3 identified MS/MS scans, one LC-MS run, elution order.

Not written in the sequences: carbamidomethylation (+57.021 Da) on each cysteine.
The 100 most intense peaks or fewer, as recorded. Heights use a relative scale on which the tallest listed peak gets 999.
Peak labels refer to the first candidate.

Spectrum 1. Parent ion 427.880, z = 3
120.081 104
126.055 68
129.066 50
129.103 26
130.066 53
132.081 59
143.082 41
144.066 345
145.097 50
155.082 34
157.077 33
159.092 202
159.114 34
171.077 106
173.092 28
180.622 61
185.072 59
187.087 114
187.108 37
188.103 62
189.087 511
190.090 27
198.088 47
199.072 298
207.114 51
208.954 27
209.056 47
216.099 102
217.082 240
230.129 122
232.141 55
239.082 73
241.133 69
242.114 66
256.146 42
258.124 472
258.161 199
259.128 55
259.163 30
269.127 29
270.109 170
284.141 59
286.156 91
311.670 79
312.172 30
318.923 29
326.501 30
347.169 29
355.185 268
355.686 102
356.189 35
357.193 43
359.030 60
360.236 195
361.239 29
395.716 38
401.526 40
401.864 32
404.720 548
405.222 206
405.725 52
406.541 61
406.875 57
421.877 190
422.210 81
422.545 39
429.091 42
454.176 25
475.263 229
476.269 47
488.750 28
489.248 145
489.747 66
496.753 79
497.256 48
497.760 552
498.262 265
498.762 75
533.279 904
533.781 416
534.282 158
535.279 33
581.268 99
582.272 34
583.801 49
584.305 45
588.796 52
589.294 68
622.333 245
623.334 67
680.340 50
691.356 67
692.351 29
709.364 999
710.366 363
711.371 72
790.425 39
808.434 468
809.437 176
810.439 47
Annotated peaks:
360.236: y3
180.622: y3(2+)
475.263: y4
622.333: y5
311.670: y5(2+)
709.364: y6
355.185: y6(2+)
808.434: y7
404.720: y7(2+)
497.760: y8(2+)
533.279: y9(2+)
583.801: y10(2+)
217.082: b2
129.103: y1-18
691.356: y6-18
790.425: y7-18
395.716: y7-18(2+)
488.750: y8-18(2+)
489.248: y8-17(2+)
199.072: b2-18
270.109: b3-18
189.087: a2
421.877: p-18(3+)
145.097: internal-TA-28
155.082: internal-TA-18
159.114: internal-VS-28
173.092: internal-TA
187.108: internal-VS
230.129: internal-AW-28
258.124: internal-AW
258.161: internal-WV-28
286.156: internal-WV
357.193: internal-AWV
120.081: imm(F)
159.092: imm(W)
190.090: a2 isotope
259.128: internal-AW isotope
259.163: internal-WV-28 isotope
312.172: y5(2+) isotope
355.686: y6(2+) isotope
356.189: y6(2+) 2nd isotope
361.239: y3 isotope
405.222: y7(2+) isotope
405.725: y7(2+) 2nd isotope
422.210: p-18(3+) isotope
422.545: p-18(3+) 2nd isotope
476.269: y4 isotope
489.747: y8-17(2+) isotope
498.262: y8(2+) isotope
498.762: y8(2+) 2nd isotope
533.781: y9(2+) isotope
534.282: y9(2+) 2nd isotope
584.305: y10(2+) isotope
623.334: y5 isotope
710.366: y6 isotope
711.371: y6 2nd isotope
809.437: y7 isotope
810.439: y7 2nd isotope
ID: N[Deamidated]TAWVSFDGRK
Certainty: confident, 99%
Backbone bonds with an ion: 8 of 10
From protein: NAD kinase (NADK, O95544)
Order taken from the database: G9-K11

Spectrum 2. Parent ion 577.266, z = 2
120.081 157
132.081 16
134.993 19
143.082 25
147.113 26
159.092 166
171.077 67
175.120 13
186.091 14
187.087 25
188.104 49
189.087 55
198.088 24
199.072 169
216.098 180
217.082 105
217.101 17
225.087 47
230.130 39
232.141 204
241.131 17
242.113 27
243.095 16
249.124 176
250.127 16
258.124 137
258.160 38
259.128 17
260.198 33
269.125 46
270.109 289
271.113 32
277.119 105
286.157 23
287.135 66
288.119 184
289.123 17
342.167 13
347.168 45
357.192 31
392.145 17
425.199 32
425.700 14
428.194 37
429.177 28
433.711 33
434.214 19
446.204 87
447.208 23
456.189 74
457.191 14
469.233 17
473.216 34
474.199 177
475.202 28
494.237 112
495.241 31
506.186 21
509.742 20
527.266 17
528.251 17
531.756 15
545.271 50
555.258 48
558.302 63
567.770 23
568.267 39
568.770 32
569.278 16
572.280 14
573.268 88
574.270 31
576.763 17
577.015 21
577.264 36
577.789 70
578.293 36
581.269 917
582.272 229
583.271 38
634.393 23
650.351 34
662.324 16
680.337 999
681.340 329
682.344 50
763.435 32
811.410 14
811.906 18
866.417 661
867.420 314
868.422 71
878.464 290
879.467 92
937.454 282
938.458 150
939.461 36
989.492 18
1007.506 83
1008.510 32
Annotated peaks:
175.120: y1
232.141: y2
347.168: y3
494.237: y4
581.269: y5
680.337: y6
866.417: y7
433.711: y7(2+)
937.454: y8
469.233: y8(2+)
217.082: b2
288.119: b3
474.199: b4
573.268: b5
662.324: y6-18
425.199: y7-17(2+)
199.072: b2-18
270.109: b3-18
456.189: b4-18
555.258: b5-18
189.087: a2
446.204: a4
545.271: a5
568.267: p-18(2+)
577.264: p(2+)
230.130: internal-AW-28
258.124: internal-AW
258.160: internal-WV-28
286.157: internal-WV
357.192: internal-AWV
120.081: imm(F)
159.092: imm(W)
259.128: internal-AW isotope
271.113: b3-18 isotope
289.123: b3 isotope
425.700: y7-17(2+) isotope
434.214: y7(2+) isotope
447.208: a4 isotope
457.191: b4-18 isotope
475.202: b4 isotope
495.241: y4 isotope
568.770: p-18(2+) isotope
574.270: b5 isotope
582.272: y5 isotope
583.271: y5 2nd isotope
681.340: y6 isotope
682.344: y6 2nd isotope
867.420: y7 isotope
868.422: y7 2nd isotope
938.458: y8 isotope
939.461: y8 2nd isotope
ID: N[Deamidated]TAWVSFDGR
Certainty: confident, 98%
Backbone bonds with an ion: 8 of 9
From protein: NAD kinase (NADK, O95544)
Order taken from the database: N1-T2

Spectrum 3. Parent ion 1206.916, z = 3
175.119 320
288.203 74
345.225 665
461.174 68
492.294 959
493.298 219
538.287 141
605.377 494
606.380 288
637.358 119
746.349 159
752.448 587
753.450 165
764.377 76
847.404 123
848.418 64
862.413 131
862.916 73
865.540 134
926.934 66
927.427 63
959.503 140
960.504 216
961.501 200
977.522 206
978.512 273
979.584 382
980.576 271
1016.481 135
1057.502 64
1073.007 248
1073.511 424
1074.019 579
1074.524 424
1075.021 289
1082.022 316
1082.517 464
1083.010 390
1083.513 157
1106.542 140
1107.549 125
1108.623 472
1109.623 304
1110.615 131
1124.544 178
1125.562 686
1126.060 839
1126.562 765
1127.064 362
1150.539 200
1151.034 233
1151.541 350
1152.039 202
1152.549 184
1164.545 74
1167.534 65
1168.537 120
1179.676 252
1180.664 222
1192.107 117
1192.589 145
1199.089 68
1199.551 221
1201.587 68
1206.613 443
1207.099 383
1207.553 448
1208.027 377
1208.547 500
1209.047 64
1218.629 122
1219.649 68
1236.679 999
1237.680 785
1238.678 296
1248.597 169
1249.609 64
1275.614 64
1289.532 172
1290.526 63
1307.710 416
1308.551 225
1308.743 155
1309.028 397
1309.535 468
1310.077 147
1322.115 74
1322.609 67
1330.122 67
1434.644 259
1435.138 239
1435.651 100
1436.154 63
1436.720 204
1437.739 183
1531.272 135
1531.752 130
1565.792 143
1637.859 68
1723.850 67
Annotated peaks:
175.119: y1
288.203: y2
345.225: y3
492.294: y4
605.377: y5
752.448: y6
865.540: y7
979.584: y8
1108.623: y9
1236.679: y11
1307.710: y12
1565.792: y14
977.522: b9
1219.649: y11-17
1082.022: y20-18(2+)
1082.517: y20-17(2+)
1168.537: y22-17(2+)
746.349: b7-17
847.404: b8-17
959.503: b9-18
1248.597: b12-18
461.174: internal-EMAE
493.298: y4 isotope
606.380: y5 isotope
753.450: y6 isotope
1083.010: y20-17(2+) isotope
1083.513: y20-17(2+) 2nd isotope
1109.623: y9 isotope
1237.680: y11 isotope
1238.678: y11 2nd isotope
1249.609: b12-18 isotope
ID: FM[Oxidation]LNGALTIGTMDGANVEMAEEAGAENLFIFGLR
Certainty: confident, 99%
Backbone bonds with an ion: 13 of 33
From protein: Glycogen phosphorylase, brain form (PYGB, P11216)
Order taken from the database: F1-I9, G10-A20, G24-A25

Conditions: Origin (species): Homo sapiens. Peptides were produced with trypsin as the protease. Fragmentation mode: HCD.